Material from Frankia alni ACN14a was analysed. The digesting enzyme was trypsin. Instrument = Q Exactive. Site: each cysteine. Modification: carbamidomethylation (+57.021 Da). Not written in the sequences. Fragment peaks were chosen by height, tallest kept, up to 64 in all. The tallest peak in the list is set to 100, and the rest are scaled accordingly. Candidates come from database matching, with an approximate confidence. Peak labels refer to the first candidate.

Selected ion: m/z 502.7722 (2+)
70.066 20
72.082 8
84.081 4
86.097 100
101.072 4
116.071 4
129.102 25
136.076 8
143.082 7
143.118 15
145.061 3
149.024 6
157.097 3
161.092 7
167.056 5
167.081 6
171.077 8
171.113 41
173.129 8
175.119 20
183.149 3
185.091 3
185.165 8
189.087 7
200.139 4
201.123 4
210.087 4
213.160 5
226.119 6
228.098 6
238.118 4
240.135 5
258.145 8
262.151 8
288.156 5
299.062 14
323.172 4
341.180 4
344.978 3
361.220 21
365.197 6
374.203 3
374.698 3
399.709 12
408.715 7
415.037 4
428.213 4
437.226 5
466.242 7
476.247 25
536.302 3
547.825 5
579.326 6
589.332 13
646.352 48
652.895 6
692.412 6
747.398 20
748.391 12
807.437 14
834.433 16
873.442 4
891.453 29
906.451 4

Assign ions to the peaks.
175.119  y1+ +R
262.151  y2+ +S
361.220  y3+ +V
476.247  y4+ +D
589.332  y5+ +L
646.352  y6+ +G
747.398  y7+ +T
374.203  y7++
834.433  y8+ +S
891.453  y9+ +G
171.113  b2+ +LG
258.145  b3+ +S
365.197  y7-H2O++
408.715  y8-H2O++
873.442  y9-H2O+
437.226  y9-H2O++
240.135  b3-H2O+
341.180  b4-H2O+
143.118  a2+
145.061  int. GS
161.092  int. ST-CO
171.077  int. ST-H2O
189.087  int. ST
72.082  immonium V
86.097  immonium L/I

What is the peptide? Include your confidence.
  LGSTGLDVSR (prob. 99%)

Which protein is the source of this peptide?
Aldo/keto oxidoreductase, NAD(P)-dependent, related to aryl-alcohol dehydrogenases (FRAAL3972, Q0RIQ3), residues 6 to 15.

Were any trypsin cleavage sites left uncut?
None present.

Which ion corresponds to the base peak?
That peak, m/z 86.097, is immonium L/I: the immonium ion of leucine or isoleucine.